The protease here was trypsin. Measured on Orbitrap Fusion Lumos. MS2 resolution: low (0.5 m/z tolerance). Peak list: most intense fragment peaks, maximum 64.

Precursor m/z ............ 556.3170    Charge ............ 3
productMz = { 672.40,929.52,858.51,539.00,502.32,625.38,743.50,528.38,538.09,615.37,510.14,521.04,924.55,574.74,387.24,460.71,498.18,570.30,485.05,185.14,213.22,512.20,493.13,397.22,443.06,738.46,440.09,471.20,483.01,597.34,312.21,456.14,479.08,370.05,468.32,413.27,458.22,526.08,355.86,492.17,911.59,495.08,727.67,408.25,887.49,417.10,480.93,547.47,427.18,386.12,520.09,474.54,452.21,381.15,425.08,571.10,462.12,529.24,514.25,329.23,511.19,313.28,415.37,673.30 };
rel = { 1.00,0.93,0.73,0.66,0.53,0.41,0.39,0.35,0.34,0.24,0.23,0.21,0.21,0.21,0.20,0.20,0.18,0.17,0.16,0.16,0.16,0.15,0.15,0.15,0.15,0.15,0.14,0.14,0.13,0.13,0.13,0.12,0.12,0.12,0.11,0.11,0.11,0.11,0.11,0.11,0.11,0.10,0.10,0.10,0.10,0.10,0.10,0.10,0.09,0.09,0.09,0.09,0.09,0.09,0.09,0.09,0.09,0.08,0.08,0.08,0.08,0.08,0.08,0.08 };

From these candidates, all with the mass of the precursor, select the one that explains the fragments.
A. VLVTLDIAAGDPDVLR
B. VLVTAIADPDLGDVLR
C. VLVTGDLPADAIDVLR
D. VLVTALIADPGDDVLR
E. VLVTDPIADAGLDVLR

E, VLVTDPIADAGLDVLR. The counts of b and y ions that match are 10 for A, 9 for B, 8 for C, 9 for D and 16 for E.

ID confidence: 0.99
Labelled peaks:
185.14 → a2+
213.22 → b2+
312.21 → b3+
387.24 → y3+
413.27 → b4+
502.32 → y4+
528.38 → b5+
529.24 → b5+ iso1
570.30 → y11++
597.34 → a6+ or y5-H2O+
615.37 → y5+
625.38 → b6+
672.40 → y6+
673.30 → y6+ iso1
738.46 → b7+
743.50 → y7+
858.51 → y8+
924.55 → b9+
929.52 → y9+